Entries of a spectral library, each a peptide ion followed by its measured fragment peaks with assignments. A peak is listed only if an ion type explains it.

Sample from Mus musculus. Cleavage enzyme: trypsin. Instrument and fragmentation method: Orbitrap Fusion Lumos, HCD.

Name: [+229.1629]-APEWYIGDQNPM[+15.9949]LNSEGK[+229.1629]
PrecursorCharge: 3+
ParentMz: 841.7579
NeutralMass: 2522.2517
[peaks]
136.0756|242 (imm Y),159.0917|62 (imm W),173.0556|59 (int GD),
199.1076|29 (int PE-28),217.1006|35 (int PM[+15.9949]-28),227.1026|95 (int PE),
230.1701|407 (cleaved tag),233.1317|42 (int M[+15.9949]L-28),243.1089|53 (int QN),
244.0926|36 (int DQ),245.0953|475 (int PM[+15.9949]),261.1261|25 (int M[+15.9949]L),
273.2124|164 (a1),286.1400|32 (int IGD),301.1145|37 (int GDQ),
301.2074|399 (b1),322.1551|31 (int WY-28),350.1501|36 (int WY),
358.1798|80 (int PM[+15.9949]L),376.2758|169 (y1),398.2598|32 (b2),
413.1821|98 (int PEW),415.1574|39 (int GDQN),433.2973|735 (y2),
472.2226|64 (int NPM[+15.9949]L),499.3088|48 (a3),527.3028|414 (b3),
528.7983|134 (y8-64^2),544.3298|111 (y3-18),560.7972|96 (y8^2),
562.3399|309 (y3),576.2452|97 (int PEWY),631.3608|44 (y4-18),
649.3719|580 (y4),685.3870|220 (a4),689.3298|43 (int PEWYI),
713.3821|857 (b4),745.4034|63 (y5-18),746.3884|157 (y5-17),
763.4145|658 (y5),848.4500|261 (a5),858.4880|30 (y6-18),
859.4749|80 (y6-17),876.4442|999 (b5),876.4997|502 (y6),
959.5352|154 (y7-64),961.5345|86 (a6),989.5292|367 (b6),
1023.5314|44 (y7),1046.5503|121 (b7),1056.5880|462 (y8-64),
1103.5703|32 (y8-17),1120.5872|127 (y8),1161.5775|311 (b8),
1162.5796|321 (b8 13C),1170.6299|40 (y9-64),1261.6436|43 (a9),
1289.6371|103 (b9),1290.6383|148 (b9 13C),1375.6824|50 (a10),
1376.6840|69 (a10 13C),1386.6545|68 (b10-17),1403.6774|204 (b10),
1404.6808|306 (b10 13C)
Match probability: 0.99